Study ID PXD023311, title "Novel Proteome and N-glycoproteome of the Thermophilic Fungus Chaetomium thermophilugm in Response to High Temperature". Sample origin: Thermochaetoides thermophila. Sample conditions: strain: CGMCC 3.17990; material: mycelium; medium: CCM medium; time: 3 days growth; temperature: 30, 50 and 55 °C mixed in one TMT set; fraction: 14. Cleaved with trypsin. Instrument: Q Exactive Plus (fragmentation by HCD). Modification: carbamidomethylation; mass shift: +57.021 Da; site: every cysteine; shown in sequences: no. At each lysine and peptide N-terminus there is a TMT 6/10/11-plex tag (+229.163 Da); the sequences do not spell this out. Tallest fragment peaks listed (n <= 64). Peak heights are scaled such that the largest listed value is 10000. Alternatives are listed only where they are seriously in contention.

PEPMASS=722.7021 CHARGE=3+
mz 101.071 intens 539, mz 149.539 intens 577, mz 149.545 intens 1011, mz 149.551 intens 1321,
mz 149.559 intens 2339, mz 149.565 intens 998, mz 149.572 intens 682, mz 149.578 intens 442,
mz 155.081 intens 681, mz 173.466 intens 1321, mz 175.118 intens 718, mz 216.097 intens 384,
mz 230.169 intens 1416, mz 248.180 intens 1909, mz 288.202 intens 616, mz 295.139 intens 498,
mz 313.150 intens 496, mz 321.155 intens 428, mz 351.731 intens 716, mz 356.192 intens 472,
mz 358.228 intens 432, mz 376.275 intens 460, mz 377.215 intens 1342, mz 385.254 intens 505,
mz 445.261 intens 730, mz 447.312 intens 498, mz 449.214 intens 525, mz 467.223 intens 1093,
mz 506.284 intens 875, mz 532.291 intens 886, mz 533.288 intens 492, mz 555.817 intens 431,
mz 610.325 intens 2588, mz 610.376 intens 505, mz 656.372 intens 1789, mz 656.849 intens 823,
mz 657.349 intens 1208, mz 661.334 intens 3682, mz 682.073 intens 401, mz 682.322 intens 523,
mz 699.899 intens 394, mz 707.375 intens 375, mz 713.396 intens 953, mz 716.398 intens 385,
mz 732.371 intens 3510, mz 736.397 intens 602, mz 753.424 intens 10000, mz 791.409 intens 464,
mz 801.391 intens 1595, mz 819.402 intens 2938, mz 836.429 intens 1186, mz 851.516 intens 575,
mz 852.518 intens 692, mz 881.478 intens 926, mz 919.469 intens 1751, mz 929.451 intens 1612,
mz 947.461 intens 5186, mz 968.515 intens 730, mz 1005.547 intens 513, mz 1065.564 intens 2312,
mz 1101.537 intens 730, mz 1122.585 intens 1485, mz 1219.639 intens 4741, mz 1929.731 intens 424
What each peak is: 175.12 = y1 | 288.20 = y2 | 385.25 = y3 | 656.37 = y6 | 753.42 = y7 | 377.22 = y7 2+ | 881.48 = y8 | 968.52 = y9 | 1065.56 = y10 | 533.29 = y10 2+ | 1122.59 = y11 | 1219.64 = y12 | 610.33 = y12 2+ | 358.23 = b1 | 445.26 = b2 | 532.29 = b3 | 661.33 = b4 | 732.37 = b5 | 819.40 = b6 | 947.46 = b7 | 1101.54 = b9 | 736.40 = y7-NH3 | 801.39 = b6-H2O | 929.45 = b7-H2O | 791.41 = a6 | 919.47 = a7 | 155.08 = PG internal | 216.10 = SQ internal | 295.14 = SQP-H2O internal | 313.15 = SQP internal | 467.22 = PGPSQ internal | 101.07 = imm Q | 230.17 = tag ion
Leading candidate: QSSEASQPGPSQPPSSPLR
Reliability: 99%
Close rivals: none
Modifications: only the fixed ones; Molecular formula: C88[13C]4H149N26[15N]O33; Theoretical neutral mass: 2165.0916 Da; Bonds covered: 16 of 18; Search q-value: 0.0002; From protein: DNA replication licensing factor MCM4 (CTHT_0057150, G0SCG6); Position in protein: 50-68; Organism: Chaetomium thermophilum; Stretches of unproven order: P14-S16